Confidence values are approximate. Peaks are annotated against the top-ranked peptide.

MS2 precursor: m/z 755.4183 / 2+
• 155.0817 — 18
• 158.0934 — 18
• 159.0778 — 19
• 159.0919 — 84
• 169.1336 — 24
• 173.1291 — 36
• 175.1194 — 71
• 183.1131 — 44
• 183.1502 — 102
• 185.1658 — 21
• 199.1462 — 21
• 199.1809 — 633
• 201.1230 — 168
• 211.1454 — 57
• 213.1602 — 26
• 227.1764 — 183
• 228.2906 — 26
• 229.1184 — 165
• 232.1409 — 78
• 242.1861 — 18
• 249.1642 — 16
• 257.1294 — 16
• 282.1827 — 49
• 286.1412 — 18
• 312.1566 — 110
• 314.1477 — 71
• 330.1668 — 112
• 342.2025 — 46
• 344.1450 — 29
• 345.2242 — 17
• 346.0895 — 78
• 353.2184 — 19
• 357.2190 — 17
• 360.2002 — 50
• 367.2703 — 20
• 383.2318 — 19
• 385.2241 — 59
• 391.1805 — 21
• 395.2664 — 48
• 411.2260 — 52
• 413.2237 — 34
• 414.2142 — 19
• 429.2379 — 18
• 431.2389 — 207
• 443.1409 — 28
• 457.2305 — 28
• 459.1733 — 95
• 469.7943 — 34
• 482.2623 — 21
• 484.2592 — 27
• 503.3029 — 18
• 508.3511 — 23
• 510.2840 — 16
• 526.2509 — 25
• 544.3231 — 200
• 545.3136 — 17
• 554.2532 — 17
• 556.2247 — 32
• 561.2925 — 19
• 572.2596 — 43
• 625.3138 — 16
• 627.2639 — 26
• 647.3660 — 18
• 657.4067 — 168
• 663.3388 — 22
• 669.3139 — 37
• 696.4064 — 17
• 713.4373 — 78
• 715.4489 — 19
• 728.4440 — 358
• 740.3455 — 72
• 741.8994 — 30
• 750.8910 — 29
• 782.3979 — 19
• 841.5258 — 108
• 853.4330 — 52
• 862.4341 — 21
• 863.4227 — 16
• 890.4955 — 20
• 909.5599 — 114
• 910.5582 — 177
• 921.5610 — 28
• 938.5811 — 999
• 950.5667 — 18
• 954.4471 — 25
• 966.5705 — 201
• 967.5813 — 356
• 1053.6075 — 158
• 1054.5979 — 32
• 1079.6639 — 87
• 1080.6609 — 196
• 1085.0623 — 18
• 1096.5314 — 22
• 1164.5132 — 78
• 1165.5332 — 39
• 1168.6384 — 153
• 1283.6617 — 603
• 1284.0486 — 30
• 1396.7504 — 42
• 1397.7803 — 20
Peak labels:
175.1194,y1 +R
232.1409,y2 +G
360.2002,y3 +Q
431.2389,y4 +A
544.3231,y5 +I
657.4067,y6 +L
728.4440,y7 +A
841.5258,y8 +I
938.5811,y9 +P
469.7943,y9++
1053.6075,y10 +D
1168.6384,y11 +D
1283.6617,y12 +D
1396.7504,y13 +I
227.1764,b2 +II
342.2025,b3 +D
457.2305,b4 +D
572.2596,b5 +D
669.3139,b6 +P
782.3979,b7 +I
853.4330,b8 +A
158.0934,y1-NH3
413.2237,y4-H2O
414.2142,y4-NH3
921.5610,y9-NH3
554.2532,b5-H2O
199.1809,a2
429.2379,a4
183.1502,internal-PI-CO
201.1230,internal-ID-CO
211.1454,internal-PI
229.1184,internal-ID
282.1827,internal-PIA
344.1450,internal-IDD
346.0895,internal-DDD
395.2664,internal-PIAL
443.1409,internal-DDDP
459.1733,internal-IDDD
508.3511,internal-PIALI
ID: IIDDDPIALIAQGR (99%)
Mods: none
Molecular formula: C66H112N18O22
Precursor error: +1.4 ppm
Explained intensity: 65%
Backbone bonds with an ion: 13 of 13
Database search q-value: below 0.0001
Order taken from the database: none

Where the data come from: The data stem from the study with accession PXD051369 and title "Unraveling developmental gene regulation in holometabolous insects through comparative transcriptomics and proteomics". The sample was obtained from Bombyx mori. Experimental condition: material: whole animal; time: pupa, day 3 post-pupation; stage: pupa. Digest: trypsin. Mass spectrometer Orbitrap Exploris 480, fragmentation HCD.